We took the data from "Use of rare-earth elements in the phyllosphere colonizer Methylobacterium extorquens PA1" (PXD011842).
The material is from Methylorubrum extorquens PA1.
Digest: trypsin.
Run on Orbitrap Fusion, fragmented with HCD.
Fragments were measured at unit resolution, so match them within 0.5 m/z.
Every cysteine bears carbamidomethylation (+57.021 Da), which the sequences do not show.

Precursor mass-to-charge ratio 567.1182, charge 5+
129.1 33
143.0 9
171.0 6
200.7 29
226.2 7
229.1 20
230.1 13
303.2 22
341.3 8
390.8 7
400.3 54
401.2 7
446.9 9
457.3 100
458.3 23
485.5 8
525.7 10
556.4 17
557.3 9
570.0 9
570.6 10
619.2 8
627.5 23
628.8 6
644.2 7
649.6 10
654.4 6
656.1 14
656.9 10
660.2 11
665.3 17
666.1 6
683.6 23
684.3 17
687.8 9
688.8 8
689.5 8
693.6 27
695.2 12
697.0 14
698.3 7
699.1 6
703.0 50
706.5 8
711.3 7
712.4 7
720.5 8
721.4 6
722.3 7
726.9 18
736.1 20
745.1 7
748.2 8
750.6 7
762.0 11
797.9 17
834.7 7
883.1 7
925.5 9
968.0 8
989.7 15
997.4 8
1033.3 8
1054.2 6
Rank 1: TKGGIIIPDTAKEKPQEGEIVAVGPGAR (confidence 0.90)
PTMs: none | Calculated monoisotopic mass: 2830.5553 Da | Backbone bonds with an ion: 11 of 27 | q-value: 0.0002 | Neutral mass: 2830.555 Da | Stretches of unproven order: T1-I6, D9-A11, K12-K14, P15-E19, V23-G24, G26-R28
Peak labels:
* 200.7 = y4++
* 303.2 = y3
* 390.8 = b8++
* 400.3 = y4
* 401.2 = y4 iso1
* 457.3 = y5 or b5
* 556.4 = y6
* 570.6 = b6
* 627.5 = y7
* 665.3 = b19+++
* 683.6 = b7
* 703.0 = b20+++
* 726.9 = b14++
* 736.1 = b21+++
* 883.1 = y17++
* 997.4 = b19++